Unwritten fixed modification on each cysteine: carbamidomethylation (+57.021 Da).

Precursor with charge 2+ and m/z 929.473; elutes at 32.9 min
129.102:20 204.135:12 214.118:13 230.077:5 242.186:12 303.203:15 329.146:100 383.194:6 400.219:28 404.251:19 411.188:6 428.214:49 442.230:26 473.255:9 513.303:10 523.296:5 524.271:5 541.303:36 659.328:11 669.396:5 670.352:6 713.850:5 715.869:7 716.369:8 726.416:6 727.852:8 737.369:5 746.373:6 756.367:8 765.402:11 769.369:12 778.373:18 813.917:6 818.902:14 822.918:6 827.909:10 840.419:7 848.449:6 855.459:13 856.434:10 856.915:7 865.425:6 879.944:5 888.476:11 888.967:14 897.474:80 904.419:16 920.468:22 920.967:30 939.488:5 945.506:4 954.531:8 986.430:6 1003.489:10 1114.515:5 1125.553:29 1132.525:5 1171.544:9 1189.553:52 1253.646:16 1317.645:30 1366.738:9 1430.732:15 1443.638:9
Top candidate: VNDVLKGEVSM(ox)EHTVGK [near certain]
Formula: C78H132N22O28S
Theoretical neutral mass: 1856.9302 Da
Intensity explained: 87%
Bonds covered: 14 of 16
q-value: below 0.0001
Source protein: Voltage dependent anion channel (VDAC, D8LG27)
Position in protein: 144-160
Residues the ladder does not order: S10-M11, G16-K17
Peaks accounted for: y1-H2O at 129.102 | y2 at 204.135 | b2 at 214.118 | int ND at 230.077 | int LK at 242.186 | y3 at 303.203 | b3 at 329.146 | a4 at 400.219 | y4 at 404.251 | b4-NH3 at 411.188 | b4 at 428.214 | int NDVL at 442.230 | a5 at 513.303 | b5-NH3 at 524.271 | b5 at 541.303 | b12(2+) at 659.328 | b6 at 669.396 | y6 at 670.352 | y13(2+) at 715.869 | y13(2+) isotope at 716.369 | b7 at 726.416 | b13(2+) at 727.852 | y14(2+) at 765.402 | b14-H2O(2+) at 769.369 | b14(2+) at 778.373 | y15-H2O(2+) at 813.917 | b15-H2O(2+) at 818.902 | y15(2+) at 822.918 | b15(2+) at 827.909 | y8-CH4SO at 840.419 | b8 at 855.459 | y16(2+) at 879.944 | parent-CH4SO(2+) at 897.474 | y8 at 904.419 | parent-H2O(2+) at 920.468 | parent-NH3(2+) at 920.967 | y9-CH4SO at 939.488 | b9 at 954.531 | y9 at 1003.489 | y10-H2O at 1114.515 | y11-CH4SO at 1125.553 | y10 at 1132.525 | y11 at 1189.553 | y12-CH4SO at 1253.646 | b12 at 1317.645 | y13-CH4SO at 1366.738 | y13 at 1430.732

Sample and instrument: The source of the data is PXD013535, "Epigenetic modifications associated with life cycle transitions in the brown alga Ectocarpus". The sample is from Ectocarpus siliculosus. Histones acid-extracted from isolated nuclei, TCA-precipitated, separated on 14% SDS-PAGE; bands excised and digested with trypsin/LysC (or chymotrypsin, ArgC, elastase); nanoLC-MS/MS on Q Exactive HF-X or TripleTOF 6600, Mascot search. Sample conditions: strain: Ec32; material: histones from isolated nuclei; extract: acid-extracted histones, SDS-PAGE gel band, protease digest. Proteolysis was carried out with trypsin. Instrument and fragmentation method: Q Exactive HF-X, HCD.